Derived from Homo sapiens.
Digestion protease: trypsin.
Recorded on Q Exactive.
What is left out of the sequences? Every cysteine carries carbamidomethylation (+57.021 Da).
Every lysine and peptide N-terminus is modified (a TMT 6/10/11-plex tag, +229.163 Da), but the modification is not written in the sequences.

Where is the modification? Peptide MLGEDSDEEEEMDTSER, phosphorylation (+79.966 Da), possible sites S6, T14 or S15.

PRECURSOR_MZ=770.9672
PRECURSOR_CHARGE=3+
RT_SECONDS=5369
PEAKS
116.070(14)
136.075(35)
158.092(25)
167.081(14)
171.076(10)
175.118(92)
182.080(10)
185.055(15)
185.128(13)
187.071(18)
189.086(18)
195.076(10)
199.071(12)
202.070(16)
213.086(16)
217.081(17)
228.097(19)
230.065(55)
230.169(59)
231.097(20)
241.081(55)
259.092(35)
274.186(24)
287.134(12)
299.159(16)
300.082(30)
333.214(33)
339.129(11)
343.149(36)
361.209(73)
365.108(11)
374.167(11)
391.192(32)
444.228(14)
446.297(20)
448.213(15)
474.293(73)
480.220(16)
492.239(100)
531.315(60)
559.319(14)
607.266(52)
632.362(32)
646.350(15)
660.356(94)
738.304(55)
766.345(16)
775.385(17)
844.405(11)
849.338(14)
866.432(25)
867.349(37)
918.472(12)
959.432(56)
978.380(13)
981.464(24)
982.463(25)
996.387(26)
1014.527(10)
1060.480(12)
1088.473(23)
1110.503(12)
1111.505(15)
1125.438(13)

The modified site is S6, giving MLGEDS[Phospho]DEEEEMDTSER. Evidence: y4 at 492.239, y5 at 607.266 and y7 at 867.349. Fits S6. Does not fit T14. Looking at y4 at 492.239, y5 at 607.266 and y7 at 867.349, the match is with S6, not with S15.

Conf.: 99%
Fragment ions:
ion	m/z
y4	492.239
b4	660.356
y1	175.118
b1	361.209
b2	474.293
b3	531.315
intact tag	230.169
b7-H3PO4	959.432
y6	738.304
int EE-H2O	241.081
y5	607.266
y7	867.349
int EE	259.092
a1	333.214
a4	632.362
y3	391.192
y8	996.387
y1-NH3	158.092
b8-H3PO4	1088.473
int EE-CO	231.097
a2	446.297
int GE	187.071
int TS	189.086
int DT	217.081
b5	775.385
y7-H2O	849.338
y9	1125.438
y8-H2O	978.380
y2-NH3	287.134
int DT-H2O	199.071
b6-H3PO4	844.405
y3-NH3	374.167
int TS-H2O	171.076